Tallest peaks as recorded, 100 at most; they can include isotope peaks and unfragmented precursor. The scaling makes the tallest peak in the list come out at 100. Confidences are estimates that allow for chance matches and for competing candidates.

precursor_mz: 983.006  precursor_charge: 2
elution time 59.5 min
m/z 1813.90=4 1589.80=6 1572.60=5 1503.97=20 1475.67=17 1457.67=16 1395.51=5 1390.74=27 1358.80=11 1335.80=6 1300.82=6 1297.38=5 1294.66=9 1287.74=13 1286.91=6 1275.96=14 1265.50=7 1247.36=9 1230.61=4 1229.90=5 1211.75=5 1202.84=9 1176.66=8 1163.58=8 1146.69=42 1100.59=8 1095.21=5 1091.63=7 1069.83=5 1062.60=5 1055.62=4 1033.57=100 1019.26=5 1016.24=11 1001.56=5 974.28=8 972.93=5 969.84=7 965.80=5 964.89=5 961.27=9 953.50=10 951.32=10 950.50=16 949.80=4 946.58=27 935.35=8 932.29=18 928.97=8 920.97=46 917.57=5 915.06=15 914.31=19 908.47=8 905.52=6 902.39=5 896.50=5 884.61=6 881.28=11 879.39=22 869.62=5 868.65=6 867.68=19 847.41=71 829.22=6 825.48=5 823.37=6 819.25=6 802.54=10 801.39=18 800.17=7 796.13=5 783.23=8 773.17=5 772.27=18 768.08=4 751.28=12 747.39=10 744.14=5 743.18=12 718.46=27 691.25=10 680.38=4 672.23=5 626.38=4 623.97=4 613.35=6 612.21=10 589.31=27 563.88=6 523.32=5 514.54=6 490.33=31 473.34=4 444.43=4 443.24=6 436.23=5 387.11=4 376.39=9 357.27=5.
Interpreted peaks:
ion	m/z
y(1)	376.39
y(2)	490.33
y(3)	589.31
y(4)	718.46
y(5)	847.41
y(6)	946.58
y(7)	1033.57
y(8)	1146.69
y(10)	1390.74
y(11)	1503.97
y(15) 2+	917.57
b(8)	819.25
b(14)	1475.67
b(15)	1589.80
y(2)-NH3	473.34
y(15)-H2O 2+	908.47
b(7)-H2O	672.23
b(8)-H2O	801.39
b(10)-H2O	1001.56
b(11)-H2O	1100.59
b(14)-H2O	1457.67
precursor-H2O 2+	974.28
b(8)-H2O 13C	802.54
Plausible peptides: {"MGSSVIDEISVEEVNK(tmt)": 0.99}
Theoretical neutral mass: 1963.9975 Da; Explained intensity: 44%; Bonds covered: 11 of 15; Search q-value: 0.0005; Source protein: Structural maintenance of chromosomes protein 4 (Smc4, Q8CG47); Taxon: Mus musculus; Observed mass: 1963.997 Da; Stretches of unproven order: G2-V5, D7-E8

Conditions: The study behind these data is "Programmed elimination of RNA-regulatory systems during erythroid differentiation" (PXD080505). The study's record names Homo sapiens and Mus musculus. The sample: material: sorted blood reticulocytes; method: TMT multiplexed, SPS-MS3 with FAIMS; fraction: BPRP fraction 05. Protease for the digest: trypsin. Peptide fragmentation: CID. Expect fragment mass errors of up to 0.5 m/z.